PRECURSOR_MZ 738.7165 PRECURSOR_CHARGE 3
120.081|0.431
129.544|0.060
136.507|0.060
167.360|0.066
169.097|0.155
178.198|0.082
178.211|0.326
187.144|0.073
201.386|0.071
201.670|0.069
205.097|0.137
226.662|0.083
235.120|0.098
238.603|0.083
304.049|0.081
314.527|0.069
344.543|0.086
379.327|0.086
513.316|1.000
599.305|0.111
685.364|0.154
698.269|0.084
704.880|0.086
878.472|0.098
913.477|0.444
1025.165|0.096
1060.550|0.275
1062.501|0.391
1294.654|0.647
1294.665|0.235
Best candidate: FGSPAFLSLPHFLDGDPQLR
Confidence: 90%
Alternative assignments: -
Elemental formula: C104H152N26O28
Mass error: +0.3 ppm
Bond coverage: 7 of 19
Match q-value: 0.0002
Observed mass: 2213.128 Da
Order not fixed by the main ion series: F1-G2, S3-L9, L13-D14, G15-D16, P17-R20
Peaks accounted for: y4 (513.32) | y11 (1294.65) | y8 (913.48) | imm F (120.08) | y9 (1060.55) | int(PA) (169.10) | y6 (685.36) | b2 (205.10) | y10(2+) (599.31) | int(PH) (235.12)

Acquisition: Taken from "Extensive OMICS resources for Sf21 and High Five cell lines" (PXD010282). The study's record names Spodoptera frugiperda and Trichoplusia ni. Digestion: trypsin. Where isotope peaks gave a fragment's charge, it was converted to its singly charged m/z.